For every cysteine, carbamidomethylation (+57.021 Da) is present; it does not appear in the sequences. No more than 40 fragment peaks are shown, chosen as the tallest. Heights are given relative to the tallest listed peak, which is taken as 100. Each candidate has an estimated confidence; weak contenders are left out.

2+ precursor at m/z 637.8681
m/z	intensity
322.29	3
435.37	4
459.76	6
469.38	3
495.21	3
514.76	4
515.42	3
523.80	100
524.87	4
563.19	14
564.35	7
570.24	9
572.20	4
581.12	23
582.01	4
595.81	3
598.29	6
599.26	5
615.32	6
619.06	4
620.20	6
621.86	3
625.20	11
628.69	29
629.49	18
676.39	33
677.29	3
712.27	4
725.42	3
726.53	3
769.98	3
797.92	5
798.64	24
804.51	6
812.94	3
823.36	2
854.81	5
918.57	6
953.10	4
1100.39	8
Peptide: IDGANKLQIFR (confident)
Mods: none; Calculated monoisotopic mass: 1273.7143 Da; Error: +5.8 ppm; Backbone bonds with an ion: 9 of 10; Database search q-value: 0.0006; From protein: Maltose/maltodextrin transport system permease protein (C8U37_10499, A0A2T5INQ5); Location: 343-353; Species: Trichococcus patagoniensis; Neutral mass: 1273.722 Da
What each peak is: {"322.29": "y2", "435.37": "y3", "563.19": "y4", "676.39": "y5", "804.51": "y6", "918.57": "y7", "459.76": "y7++", "495.21": "y8++", "523.80": "y9++", "712.27": "b7", "1100.39": "b10", "823.36": "b8-NH3", "581.12": "b6-H2O or y10++", "628.69": "p-H2O++", "564.35": "y4 isotope", "677.29": "y5 isotope"}

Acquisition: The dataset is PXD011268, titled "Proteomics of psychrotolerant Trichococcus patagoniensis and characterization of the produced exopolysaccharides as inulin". Source species: Trichococcus patagoniensis. Sample details: strain: DSM 18806T; material: cells; treatment: growth at 0 °C; extract: French press lysate, in-gel tryptic digest; fraction: gel slice c. enzyme=trypsin. How were the spectra acquired? On LTQ Orbitrap, using CID. The fragment scans are low resolution (about ±0.5 m/z).